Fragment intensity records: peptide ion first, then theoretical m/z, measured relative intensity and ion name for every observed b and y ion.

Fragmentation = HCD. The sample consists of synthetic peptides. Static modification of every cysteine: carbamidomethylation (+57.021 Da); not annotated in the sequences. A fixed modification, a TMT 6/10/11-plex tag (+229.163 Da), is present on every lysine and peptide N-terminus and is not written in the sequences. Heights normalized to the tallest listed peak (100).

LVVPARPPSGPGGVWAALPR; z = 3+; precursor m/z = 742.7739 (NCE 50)
175.119: 32% y1; 193.132: 1% y3(2+); 272.172: 29% y2; 343.254: 98% b1; 385.256: 6% y3;
433.295: 1% b6(2+); 442.323: 100% b2; 456.293: 7% y4; 527.330: 9% y5; 541.391: 63% b3;
602.374: 5% b10(2+); 638.444: 2% b4; 679.411: 2% b12(2+); 681.370: 2% y14(2+); 707.922: 16% b13(2+);
709.481: 5% b5; 713.409: 11% y6; 757.456: 4% b14(2+); 812.478: 2% y7; 850.496: 1% b15(2+);
865.582: 2% b6; 869.499: 4% y8; 926.521: 7% y9; 1023.573: 7% y10; 1080.595: 8% y11;
1167.627: 11% y12; 1264.680: 10% y13; 1361.732: 10% y14; 1414.837: 1% b13; 1513.905: 2% b14;
1771.022: 1% b16

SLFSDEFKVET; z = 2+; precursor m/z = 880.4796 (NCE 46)
317.202: 100% b1; 430.286: 59% b2; 577.355: 30% b3; 664.387: 12% b4; 705.434: 11% y4;
706.895: 4% b8(2+); 779.414: 72% b5; 852.503: 3% y5; 908.456: 33% b6; 981.545: 3% y6;
1055.525: 10% b7; 1096.572: 2% y7; 1183.604: 3% y8; 1330.673: 1% y9

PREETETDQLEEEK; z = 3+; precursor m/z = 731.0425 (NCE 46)
242.166: 8% b2(2+); 306.687: 13% b3(2+); 371.208: 25% b4(2+); 376.276: 100% y1; 421.732: 9% b5(2+);
483.324: 9% b2; 486.253: 40% b6(2+); 505.318: 48% y2; 536.777: 12% b7(2+); 594.291: 80% b8(2+);
612.367: 6% b3; 634.361: 38% y3; 658.320: 14% b9(2+); 741.409: 15% b4; 763.404: 33% y4;
842.457: 8% b5; 876.488: 12% y5; 971.500: 14% b6; 1187.574: 55% b8

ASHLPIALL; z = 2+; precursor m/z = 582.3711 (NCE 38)
132.102: 1% y1; 245.186: 6% y2; 301.207: 3% b1; 319.695: 76% b4(2+); 368.221: 56% b5(2+);
388.239: 10% b2; 424.763: 45% b6(2+); 460.282: 27% b7(2+); 525.298: 88% b3; 638.382: 100% b4;
735.435: 1% b5; 848.519: 3% b6; 919.556: 3% b7

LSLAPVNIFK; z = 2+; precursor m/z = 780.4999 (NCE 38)
343.254: 49% b1; 376.276: 47% y1; 430.286: 70% b2; 473.800: 2% y6(2+); 523.344: 53% y2;
543.370: 75% b3; 614.407: 100% b4; 636.428: 16% y3; 711.460: 3% b5; 750.471: 27% y4;
810.529: 11% b6; 849.540: 6% y5; 924.572: 19% b7; 946.592: 78% y6; 1017.629: 22% y7;
1037.656: 9% b8; 1130.714: 6% y8; 1184.724: 3% b9; 1217.745: 15% y9